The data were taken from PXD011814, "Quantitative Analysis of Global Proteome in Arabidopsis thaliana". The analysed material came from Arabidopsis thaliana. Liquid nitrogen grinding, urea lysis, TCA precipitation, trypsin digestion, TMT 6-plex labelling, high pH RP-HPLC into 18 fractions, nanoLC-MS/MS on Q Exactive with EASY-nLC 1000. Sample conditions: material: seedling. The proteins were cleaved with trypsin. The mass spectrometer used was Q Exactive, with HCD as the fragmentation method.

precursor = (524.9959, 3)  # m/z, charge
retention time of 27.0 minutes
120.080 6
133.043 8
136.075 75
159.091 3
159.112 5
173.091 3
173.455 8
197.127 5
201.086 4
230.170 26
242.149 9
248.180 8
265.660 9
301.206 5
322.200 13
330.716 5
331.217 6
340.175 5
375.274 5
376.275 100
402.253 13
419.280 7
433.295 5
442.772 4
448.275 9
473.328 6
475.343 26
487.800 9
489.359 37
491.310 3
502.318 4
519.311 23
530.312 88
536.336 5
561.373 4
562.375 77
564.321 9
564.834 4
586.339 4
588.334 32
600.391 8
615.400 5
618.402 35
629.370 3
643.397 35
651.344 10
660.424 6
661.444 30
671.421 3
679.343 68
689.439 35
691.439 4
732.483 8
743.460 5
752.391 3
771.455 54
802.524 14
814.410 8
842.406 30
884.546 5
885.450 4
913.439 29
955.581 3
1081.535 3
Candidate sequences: {"(tmt)-TAQLQLAEIK(tmt)": "99%"}
Chemical formula: C65[13C]8H127N15[15N]2O20; Calculated mass: 1571.9652 Da; Precursor mass error: +0.4 ppm; Neutral mass: 1571.966 Da; Order not shown by the fragments: none
Fragment annotation: int AE-CO (173.091) | int AE (201.086) | whole tag (230.170) | int QL (242.149) | b1 (331.217) | y1 (376.275) | b2 (402.253) | y2 (489.359) | a3 (502.318) | b3 (530.312) | y3-H2O (600.391) | a4 (615.400) | y3 (618.402) | b4 (643.397) | y4 (689.439) | a5 (743.460) | b5 (771.455) | y5 (802.524) | b6 (884.546) | b7 (955.581)